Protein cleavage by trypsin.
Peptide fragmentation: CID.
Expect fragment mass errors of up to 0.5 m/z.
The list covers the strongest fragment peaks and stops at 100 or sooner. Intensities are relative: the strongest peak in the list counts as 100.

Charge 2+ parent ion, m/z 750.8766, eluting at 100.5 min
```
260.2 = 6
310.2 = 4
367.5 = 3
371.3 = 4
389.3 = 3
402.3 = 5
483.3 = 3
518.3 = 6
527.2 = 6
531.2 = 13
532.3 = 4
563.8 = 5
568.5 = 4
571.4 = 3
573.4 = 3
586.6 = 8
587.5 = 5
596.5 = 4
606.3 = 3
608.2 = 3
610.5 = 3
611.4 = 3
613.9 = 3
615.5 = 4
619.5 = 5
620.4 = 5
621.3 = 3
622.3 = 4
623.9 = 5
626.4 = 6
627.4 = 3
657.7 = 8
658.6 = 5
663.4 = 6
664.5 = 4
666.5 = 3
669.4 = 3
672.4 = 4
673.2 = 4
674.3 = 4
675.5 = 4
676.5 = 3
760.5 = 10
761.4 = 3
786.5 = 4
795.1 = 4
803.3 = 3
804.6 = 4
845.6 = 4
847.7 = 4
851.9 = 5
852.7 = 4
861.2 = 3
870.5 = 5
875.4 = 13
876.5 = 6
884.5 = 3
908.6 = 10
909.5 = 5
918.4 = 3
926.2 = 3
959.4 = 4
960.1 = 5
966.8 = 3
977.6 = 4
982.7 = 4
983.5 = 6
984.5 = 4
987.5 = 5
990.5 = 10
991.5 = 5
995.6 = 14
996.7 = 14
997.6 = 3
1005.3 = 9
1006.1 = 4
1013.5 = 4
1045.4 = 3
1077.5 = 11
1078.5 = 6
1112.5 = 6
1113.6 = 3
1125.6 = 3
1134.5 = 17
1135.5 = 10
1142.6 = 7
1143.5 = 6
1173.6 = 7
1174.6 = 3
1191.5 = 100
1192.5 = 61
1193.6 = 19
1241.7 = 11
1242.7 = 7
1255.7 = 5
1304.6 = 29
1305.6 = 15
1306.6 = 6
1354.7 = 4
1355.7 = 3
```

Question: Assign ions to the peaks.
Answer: y_2 (260.2) | b_3 (310.2) | y_3 (389.3) | a_6 (483.3) | y_4 (518.3) | b_7 (626.4) | b_7 13C (627.4) | y_6 (760.5) | y_6 13C (761.4) | b_9 (870.5) | y_7 (875.4) | y_7 13C (876.5) | b_10 (983.5) | b_10 13C (984.5) | y_8 (990.5) | y_8 13C (991.5) | y_9 (1077.5) | y_9 13C (1078.5) | b_11 (1112.5) | b_11 13C (1113.6) | y_10 (1134.5) | y_10 13C (1135.5) | y_11-H2O (1173.6) | y_11 (1191.5) | y_11 13C (1192.5) | b_12 (1241.7) | b_12 13C (1242.7) | y_12 (1304.6) | y_12 13C (1305.6) | b_13 (1354.7) | b_13 13C (1355.7)

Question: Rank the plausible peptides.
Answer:
  VPIGGSDDELEELK - 99%

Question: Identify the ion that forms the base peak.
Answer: m/z 1191.5 is assigned as y_11, that is, the last 11 residues (GGSDDELEELK), charge 1+.

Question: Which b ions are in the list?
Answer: b3, b7, b9, b10, b11, b12 and b13.

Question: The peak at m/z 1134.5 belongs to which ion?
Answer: m/z 1134.5 is labelled y_10, which refers to the last 10 residues (GSDDELEELK), charge 1+.